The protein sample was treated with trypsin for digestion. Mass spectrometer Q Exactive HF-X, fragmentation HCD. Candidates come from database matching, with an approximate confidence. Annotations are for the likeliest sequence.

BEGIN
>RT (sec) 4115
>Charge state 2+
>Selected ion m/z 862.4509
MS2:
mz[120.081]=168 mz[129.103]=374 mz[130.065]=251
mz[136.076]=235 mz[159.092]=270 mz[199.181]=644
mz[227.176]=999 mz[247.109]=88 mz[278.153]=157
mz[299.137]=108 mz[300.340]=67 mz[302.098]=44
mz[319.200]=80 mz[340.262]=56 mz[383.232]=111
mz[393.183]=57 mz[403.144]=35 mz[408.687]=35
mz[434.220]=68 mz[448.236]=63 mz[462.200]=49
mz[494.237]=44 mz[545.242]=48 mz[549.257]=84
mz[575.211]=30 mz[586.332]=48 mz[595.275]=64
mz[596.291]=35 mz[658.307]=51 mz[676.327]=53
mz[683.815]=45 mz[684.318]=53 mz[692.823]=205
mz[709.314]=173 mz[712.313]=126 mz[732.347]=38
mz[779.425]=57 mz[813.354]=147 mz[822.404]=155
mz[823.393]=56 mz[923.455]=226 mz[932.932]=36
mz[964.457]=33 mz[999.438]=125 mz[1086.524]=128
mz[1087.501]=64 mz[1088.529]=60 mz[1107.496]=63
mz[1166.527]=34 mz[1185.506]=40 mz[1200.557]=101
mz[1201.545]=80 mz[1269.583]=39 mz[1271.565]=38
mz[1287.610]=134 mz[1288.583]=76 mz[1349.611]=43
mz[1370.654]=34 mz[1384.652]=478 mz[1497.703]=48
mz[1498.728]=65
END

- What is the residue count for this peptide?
  Residue count: 15.

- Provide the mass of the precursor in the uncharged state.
  Using (m/z − 1.00728) × 2, the mass is 1722.887 Da.

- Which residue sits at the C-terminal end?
  Lysine, symbol K.

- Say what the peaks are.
  129.103  y1-H2O
136.076  Y immonium
199.181  a2
227.176  b2
278.153  y2
299.137  internal PSN
340.262  b3
393.183  y3
462.200  internal PSNY
494.237  y4
595.275  y5
676.327  internal PSNYTL
683.815  y12-H2O 2+
684.318  y12-NH3 2+
692.823  y12 2+
709.314  y6
822.404  y7
923.455  y8
1086.524  y9
1200.557  y10
1269.583  y11-H2O
1287.610  y11
1384.652  y12
1497.703  y13

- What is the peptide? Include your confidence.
  ILLPSNYTLNTTDMK 99%